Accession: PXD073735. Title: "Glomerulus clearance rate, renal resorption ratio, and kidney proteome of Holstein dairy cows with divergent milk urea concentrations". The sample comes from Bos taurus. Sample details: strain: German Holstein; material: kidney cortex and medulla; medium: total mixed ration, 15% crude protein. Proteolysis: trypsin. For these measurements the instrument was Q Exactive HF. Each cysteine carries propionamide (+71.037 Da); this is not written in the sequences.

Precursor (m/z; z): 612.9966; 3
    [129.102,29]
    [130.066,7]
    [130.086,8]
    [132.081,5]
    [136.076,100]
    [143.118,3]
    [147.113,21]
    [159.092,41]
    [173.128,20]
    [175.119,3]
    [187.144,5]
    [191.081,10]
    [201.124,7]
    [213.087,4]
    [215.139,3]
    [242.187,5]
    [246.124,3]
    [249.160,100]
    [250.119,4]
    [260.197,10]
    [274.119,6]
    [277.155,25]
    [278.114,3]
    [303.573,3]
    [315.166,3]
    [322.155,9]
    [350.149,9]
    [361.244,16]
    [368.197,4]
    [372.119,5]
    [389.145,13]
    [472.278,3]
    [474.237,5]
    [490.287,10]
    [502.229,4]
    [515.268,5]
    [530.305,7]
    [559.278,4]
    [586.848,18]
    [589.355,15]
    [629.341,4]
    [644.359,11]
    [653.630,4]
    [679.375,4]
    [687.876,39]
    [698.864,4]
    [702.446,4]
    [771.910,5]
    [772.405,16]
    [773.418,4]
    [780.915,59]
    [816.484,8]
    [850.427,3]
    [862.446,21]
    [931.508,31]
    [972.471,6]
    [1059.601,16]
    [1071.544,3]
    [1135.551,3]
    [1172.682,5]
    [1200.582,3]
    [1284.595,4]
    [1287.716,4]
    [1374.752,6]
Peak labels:
- y1-H2O, 129.102
- y1-NH3, 130.086
- Imm-Y, 136.076
- y1, 147.113
- Imm-W, 159.092
- internal-TI-CO, 187.144
- internal-TI, 215.139
- y2-H2O, 242.187
- internal-WS-CO, 246.124
- a2, 249.160
- y2, 260.197
- internal-WS, 274.119
- b2, 277.155
- internal-YW-CO, 322.155
- internal-YW, 350.149
- y3, 361.244
- internal-WSD, 389.145
- y4-H2O, 472.278
- y4, 490.287
- internal-WSDL, 502.229
- y9^2, 530.305
- y10^2, 586.848
- y5, 589.355
- y11^2, 644.359
- y12^2, 687.876
- y6, 702.446
- y13-H2O^2, 771.910
- y13-NH3^2, 772.405
- y13^2, 780.915
- y7, 816.484
- y14^2, 862.446
- y8, 931.508
- y9, 1059.601
- b9, 1135.551
- y10, 1172.682
- y11, 1287.716
- y12, 1374.752
Candidate: IYWSDLKDNIVETIK (0.99)
Modifications: none
Mass error: +0.6 ppm
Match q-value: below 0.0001
Species: Bos taurus
Observed mass: 1835.968 Da
Stretches of unproven order: none